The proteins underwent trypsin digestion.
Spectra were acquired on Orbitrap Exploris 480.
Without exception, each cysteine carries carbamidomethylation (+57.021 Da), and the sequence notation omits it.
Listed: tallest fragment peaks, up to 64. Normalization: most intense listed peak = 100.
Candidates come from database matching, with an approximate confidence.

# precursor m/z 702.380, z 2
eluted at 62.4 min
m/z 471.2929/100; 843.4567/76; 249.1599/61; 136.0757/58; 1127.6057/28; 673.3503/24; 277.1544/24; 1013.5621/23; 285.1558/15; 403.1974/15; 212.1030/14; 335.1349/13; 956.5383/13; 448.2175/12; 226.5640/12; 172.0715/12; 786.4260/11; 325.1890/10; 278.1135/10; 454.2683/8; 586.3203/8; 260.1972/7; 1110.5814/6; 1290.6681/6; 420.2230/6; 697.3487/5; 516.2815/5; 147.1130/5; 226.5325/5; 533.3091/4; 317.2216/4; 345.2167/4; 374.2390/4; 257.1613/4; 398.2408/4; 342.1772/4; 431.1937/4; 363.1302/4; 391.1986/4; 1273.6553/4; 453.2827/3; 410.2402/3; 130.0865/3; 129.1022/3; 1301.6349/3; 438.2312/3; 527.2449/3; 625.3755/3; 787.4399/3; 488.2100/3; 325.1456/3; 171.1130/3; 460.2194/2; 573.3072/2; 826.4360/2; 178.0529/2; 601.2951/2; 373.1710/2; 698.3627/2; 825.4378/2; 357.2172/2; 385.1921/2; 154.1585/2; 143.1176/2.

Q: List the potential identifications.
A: IYNGLGLSDPNLK, 99%

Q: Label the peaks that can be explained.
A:
y1-H2O: 129.10
y1-NH3: 130.09
Imm-Y: 136.08
internal GL-CO: 143.12
y1: 147.11
internal GL: 171.11
internal NG: 172.07
internal PN: 212.10
a2: 249.16
y2: 260.20
b2: 277.15
internal YN: 278.11
internal NGL: 285.16
internal PNL: 325.19
internal YNG: 335.13
internal NGLG: 342.18
y3-NH3: 357.22
internal GLSD: 373.17
y3: 374.24
b3: 391.20
a4: 420.22
b4-NH3: 431.19
b4: 448.22
y4-H2O: 453.28
y4-NH3: 454.27
y4: 471.29
y5: 586.32
b6-NH3: 601.30
y6: 673.35
y8-H2O: 825.44
y8-NH3: 826.44
y8: 843.46
y9: 956.54
y10: 1013.56
y11-NH3: 1110.58
y11: 1127.61
y12: 1290.67

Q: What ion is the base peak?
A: m/z 471.2929 is y4: the last 4 residues (PNLK), charge 1+.

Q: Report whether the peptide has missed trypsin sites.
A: Count: 0.

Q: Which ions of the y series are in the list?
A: y1, y2, y3, y4, y5, y6, y8, y9, y10, y11 and y12.

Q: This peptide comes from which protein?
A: Ig-like domain (Group 3) (CBS1_04245, A0ABX5QRR5), residues 608 to 620.